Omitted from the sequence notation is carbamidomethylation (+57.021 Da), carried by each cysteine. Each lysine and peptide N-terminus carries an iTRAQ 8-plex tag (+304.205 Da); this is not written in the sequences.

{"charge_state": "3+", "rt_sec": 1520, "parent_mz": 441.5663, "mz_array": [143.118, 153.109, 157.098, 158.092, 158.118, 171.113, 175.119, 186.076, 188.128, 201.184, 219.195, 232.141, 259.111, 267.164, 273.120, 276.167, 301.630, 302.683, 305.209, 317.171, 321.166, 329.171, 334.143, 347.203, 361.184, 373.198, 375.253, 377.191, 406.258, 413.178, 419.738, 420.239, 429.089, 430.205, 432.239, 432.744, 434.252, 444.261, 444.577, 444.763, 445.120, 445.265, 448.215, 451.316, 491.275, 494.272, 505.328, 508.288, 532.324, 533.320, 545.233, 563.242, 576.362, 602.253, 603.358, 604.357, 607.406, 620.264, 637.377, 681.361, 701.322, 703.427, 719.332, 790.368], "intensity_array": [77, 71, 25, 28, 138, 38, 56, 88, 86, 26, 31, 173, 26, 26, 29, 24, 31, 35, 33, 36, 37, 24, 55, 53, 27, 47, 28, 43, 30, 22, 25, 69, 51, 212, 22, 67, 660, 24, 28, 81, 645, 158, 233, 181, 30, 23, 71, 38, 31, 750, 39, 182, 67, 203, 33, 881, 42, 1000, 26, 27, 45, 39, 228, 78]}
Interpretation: EVAVGDSEGR
Confidence: near certain
Alternatives: none
Theoretical neutral mass: 1321.6781 Da | Precursor error: -0.7 ppm | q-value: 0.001 | Neutral mass: 1321.677 Da
Fragment assignments: 175.119 -> y1 +R, 232.141 -> y2 +G, 361.184 -> y3 +E, 448.215 -> y4 +S, 563.242 -> y5 +D, 620.264 -> y6 +G, 719.332 -> y7 +V, 790.368 -> y8 +A, 434.252 -> b1 +E, 533.320 -> b2 +V, 604.357 -> b3 +A, 703.427 -> b4 +V, 158.092 -> y1-NH3, 430.205 -> y4-H2O, 545.233 -> y5-H2O, 273.120 -> y5-H2O(2+), 602.253 -> y6-H2O, 301.630 -> y6-H2O(2+), 701.322 -> y7-H2O, 406.258 -> a1, 505.328 -> a2, 576.362 -> a3, 143.118 -> int. VA-CO, 157.098 -> int. VG, 171.113 -> int. VA, 305.209 -> intact tag

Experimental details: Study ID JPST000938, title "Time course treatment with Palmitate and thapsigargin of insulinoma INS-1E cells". The sample was prepared from Rattus rattus. Sample conditions: material: INS-1E insulinoma cells; strain: INS-1E. The proteins had been digested by trypsin. Fragment spectra were generated by HCD and measured on LTQ Orbitrap Velos.